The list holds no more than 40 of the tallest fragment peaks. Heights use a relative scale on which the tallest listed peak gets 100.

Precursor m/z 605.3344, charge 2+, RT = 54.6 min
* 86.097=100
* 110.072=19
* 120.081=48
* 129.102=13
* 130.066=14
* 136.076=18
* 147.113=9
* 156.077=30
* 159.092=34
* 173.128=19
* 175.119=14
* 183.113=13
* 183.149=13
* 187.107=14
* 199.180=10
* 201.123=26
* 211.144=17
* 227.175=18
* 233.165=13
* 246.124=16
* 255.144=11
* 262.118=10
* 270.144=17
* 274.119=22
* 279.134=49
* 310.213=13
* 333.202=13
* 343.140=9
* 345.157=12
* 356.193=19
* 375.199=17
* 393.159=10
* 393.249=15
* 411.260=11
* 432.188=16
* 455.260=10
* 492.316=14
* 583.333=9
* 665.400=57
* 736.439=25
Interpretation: ISSWAPLVTVH (almost certain)
Molecular formula: C57H88N14O15
Monoisotopic mass: 1208.6554 Da
Matched intensity: 63%
Bonds covered: 7 of 10
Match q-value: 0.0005
Order not shown by the fragments: I1-S2, S3-W4, P6-L7
Explained peaks: 86.10 Imm-L/I, 110.07 Imm-H, 156.08 y_1, 159.09 Imm-W, 173.13 a_2, 183.11 b_2-18, 183.15 internal-PL-28, 201.12 b_2, 211.14 internal-PL, 246.12 internal-SW-28, 255.14 y_2, 270.14 b_3-18, 274.12 internal-SW, 310.21 internal-PLV, 333.20 y_6^2, 345.16 internal-SWA, 356.19 y_3, 411.26 internal-PLVT, 432.19 internal-SSWA, 455.26 y_4, 665.40 y_6, 736.44 y_7

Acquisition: Sample: Psylliodes chrysocephalus. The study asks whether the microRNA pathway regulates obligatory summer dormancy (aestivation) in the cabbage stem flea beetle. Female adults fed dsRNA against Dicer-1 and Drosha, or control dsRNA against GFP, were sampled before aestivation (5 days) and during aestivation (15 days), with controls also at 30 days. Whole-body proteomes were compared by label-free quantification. Experimental condition: material: whole body, adult females (pool of 4). Enzyme used for proteolysis: trypsin. The instrument in this experiment was Q Exactive; ions were fragmented by HCD.